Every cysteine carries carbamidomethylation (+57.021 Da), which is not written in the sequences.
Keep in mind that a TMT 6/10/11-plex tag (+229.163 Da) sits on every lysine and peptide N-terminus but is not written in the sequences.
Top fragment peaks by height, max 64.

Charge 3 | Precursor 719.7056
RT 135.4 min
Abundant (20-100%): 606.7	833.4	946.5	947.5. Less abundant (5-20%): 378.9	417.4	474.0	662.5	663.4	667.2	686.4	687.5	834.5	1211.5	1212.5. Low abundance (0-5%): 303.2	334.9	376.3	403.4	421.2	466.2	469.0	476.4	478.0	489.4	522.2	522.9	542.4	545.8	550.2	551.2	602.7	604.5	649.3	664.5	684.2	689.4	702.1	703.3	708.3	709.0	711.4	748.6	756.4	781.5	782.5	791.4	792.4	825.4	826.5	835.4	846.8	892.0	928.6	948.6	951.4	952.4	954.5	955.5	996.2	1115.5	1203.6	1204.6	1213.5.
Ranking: {"ALQSGFLPYCEPVYQR": "99%"}
Mods: only the fixed ones; Theoretical neutral mass: 2156.0928 Da; Error: +1.0 ppm; Matched intensity: 55%; Backbone bonds with an ion: 8 of 15; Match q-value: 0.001; Neutral mass: 2156.095 Da; Cleavage: one end was not made by the enzyme
Assignments: y2 = 303.2; b6^2+ = 417.4; y3 = 466.2; b7^2+ = 474.0; y9^2+ = 606.7; y5 = 662.5; b5 = 686.4; y6 = 791.4; b6 = 833.4; b6 M+1 = 834.5; b7 = 946.5; y7 = 951.4; y9 = 1211.5

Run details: The sample was taken from Homo sapiens. Sample conditions: run type: fraction series; strain: Jurkat; material: cells; health: T-cell acute lymphoblastic leukemia cell line; time: 4 hours; tmt channels: vehicle (DMSO) x3, ALV1 1 µM, ALV2 1 µM; fraction: 4. The proteins underwent trypsin digestion. Peptides were fragmented with CID and the spectra were recorded on Orbitrap Fusion Lumos. Low-resolution MS/MS; allow 0.5 m/z on fragment masses.